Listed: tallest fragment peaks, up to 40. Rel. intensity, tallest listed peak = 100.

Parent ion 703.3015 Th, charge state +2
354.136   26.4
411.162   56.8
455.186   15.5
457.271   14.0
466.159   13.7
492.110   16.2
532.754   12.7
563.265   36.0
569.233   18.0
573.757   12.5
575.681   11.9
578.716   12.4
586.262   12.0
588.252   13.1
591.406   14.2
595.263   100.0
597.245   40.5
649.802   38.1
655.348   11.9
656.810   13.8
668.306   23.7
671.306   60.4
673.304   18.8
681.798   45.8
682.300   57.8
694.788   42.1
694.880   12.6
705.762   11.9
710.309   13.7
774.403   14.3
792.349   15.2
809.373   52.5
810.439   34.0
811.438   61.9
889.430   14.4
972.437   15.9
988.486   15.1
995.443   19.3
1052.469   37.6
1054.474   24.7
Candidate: SEHGWVM[Oxidation]C[Carbamidomethyl]GK[Carbamyl]R - fairly confident
PTMs: oxidation on M7, carbamidomethylation on C8 and carbamylation on K10; Elemental formula: C57H88N20O18S2; Error: -10.1 ppm; Intensity explained: 46%; Bonds covered: 6 of 10; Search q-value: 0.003
Explained peaks: {"b3": 354.136, "b4": 411.162, "y4": 563.265, "y9²⁺": 595.263, "b5": 597.245, "precursor-CH4SO²⁺": 671.306, "precursor-NH3²⁺": 694.788, "y5": 710.309, "y6-NH3": 792.349, "y6": 809.373, "y7": 995.443, "y8": 1052.469}

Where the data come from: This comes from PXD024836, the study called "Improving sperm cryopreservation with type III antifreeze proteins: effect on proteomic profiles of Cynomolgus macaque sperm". Recorded for this sample: organism: Macaca fascicularis; material: sperm. The digest was prepared with trypsin. Data acquired on timsTOF Pro.